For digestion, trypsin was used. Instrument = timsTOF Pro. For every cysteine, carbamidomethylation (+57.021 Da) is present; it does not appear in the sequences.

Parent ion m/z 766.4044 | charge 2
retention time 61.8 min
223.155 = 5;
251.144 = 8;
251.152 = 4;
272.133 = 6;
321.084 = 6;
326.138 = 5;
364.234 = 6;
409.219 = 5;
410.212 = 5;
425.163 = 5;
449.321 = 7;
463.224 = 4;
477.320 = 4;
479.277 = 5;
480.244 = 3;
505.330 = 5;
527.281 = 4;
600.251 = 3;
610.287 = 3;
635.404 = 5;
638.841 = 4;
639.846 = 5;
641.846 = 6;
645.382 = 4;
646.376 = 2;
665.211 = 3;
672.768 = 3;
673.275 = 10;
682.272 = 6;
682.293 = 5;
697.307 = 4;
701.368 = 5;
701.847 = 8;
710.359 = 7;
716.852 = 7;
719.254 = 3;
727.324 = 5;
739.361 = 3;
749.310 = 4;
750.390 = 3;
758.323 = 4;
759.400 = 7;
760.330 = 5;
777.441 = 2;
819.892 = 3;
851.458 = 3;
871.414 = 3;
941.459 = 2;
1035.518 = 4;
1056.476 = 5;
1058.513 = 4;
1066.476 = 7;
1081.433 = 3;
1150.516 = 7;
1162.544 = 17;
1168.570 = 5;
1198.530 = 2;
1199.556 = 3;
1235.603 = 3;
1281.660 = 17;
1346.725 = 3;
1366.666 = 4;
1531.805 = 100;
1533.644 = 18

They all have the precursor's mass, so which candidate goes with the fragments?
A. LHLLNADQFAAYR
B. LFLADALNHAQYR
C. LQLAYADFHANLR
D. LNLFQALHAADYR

A

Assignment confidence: 0.99
Explained peaks: a2 223.16; b2 251.15; b3 364.23; y3 409.22; y4-NH3 463.22; b4 477.32; y5-NH3 610.29; b6-NH3 645.38; b7-H2O 759.40; b7 777.44; y8 941.46; b9-NH3 1035.52; y10 1168.57; y11 1281.66; precursor 1531.81